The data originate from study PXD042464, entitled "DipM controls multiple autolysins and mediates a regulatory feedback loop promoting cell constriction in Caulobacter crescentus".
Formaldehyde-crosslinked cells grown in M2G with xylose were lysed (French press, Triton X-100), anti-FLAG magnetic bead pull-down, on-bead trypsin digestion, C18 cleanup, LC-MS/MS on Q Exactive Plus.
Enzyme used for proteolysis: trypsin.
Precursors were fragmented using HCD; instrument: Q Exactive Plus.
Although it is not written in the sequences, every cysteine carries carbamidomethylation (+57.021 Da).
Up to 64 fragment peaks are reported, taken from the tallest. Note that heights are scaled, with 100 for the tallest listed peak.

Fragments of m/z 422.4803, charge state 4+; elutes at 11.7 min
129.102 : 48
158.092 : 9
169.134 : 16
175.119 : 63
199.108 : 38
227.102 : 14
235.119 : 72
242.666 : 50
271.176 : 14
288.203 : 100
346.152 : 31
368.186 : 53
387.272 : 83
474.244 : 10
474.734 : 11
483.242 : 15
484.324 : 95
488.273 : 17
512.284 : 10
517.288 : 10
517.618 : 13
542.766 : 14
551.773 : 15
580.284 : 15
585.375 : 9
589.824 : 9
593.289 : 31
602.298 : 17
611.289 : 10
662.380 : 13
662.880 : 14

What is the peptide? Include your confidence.
1. HPEKQNRPDTPVLR | confident, 99%

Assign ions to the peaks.
* 288.20 = y2
* 484.32 = y4
* 387.27 = y3
* 235.12 = b2
* 175.12 = y1
* 368.19 = b9^3
* 242.67 = y4^2
* 199.11 = int TP
* 346.15 = b3-H2O
* 593.29 = b10-H2O^2
* 602.30 = b10^2
* 551.77 = b9^2
* 542.77 = b9-H2O^2
* 227.10 = int PE
* 271.18 = y2-NH3
* 662.88 = y11^2 13C
* 517.62 = y13^3 13C
* 662.38 = y11^2
* 517.29 = y13^3
* 474.24 = b4-H2O
* 589.82 = y10-NH3^2
* 585.38 = y5
* 158.09 = y1-NH3

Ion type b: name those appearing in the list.
b2, b9 and b10.